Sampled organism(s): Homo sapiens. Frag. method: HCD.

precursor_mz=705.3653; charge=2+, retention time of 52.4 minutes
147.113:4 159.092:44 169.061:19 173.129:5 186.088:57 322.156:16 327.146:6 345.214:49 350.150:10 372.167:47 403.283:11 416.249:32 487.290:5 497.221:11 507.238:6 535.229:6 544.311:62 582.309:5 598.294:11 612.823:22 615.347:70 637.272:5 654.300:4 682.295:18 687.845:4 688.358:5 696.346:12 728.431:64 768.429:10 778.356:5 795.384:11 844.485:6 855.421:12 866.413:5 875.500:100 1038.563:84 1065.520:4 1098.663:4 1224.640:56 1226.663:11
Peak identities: 147.11 = y1; 345.21 = y3; 416.25 = y4; 487.29 = y5; 544.31 = y6; 615.35 = y7; 728.43 = y8; 875.50 = y9; 1038.56 = y10; 1224.64 = y11; 612.82 = y11^2+; 186.09 = b2; 372.17 = b3; 535.23 = b4; 682.30 = b5; 795.38 = b6; 866.41 = b7; 1065.52 = b10; 169.06 = b2-NH3; 778.36 = b6-NH3; 507.24 = a4; 654.30 = a5; 322.16 = internal WY-CO; 350.15 = internal WY; 497.22 = internal WYF; 159.09 = W immonium
Ranking:
1. GQWYFIAGAAPTK	high, 99%
Error: +1.5 ppm
Neutral mass: 1408.716 Da
Residues whose order the peaks leave open: G1-Q2, P11-T12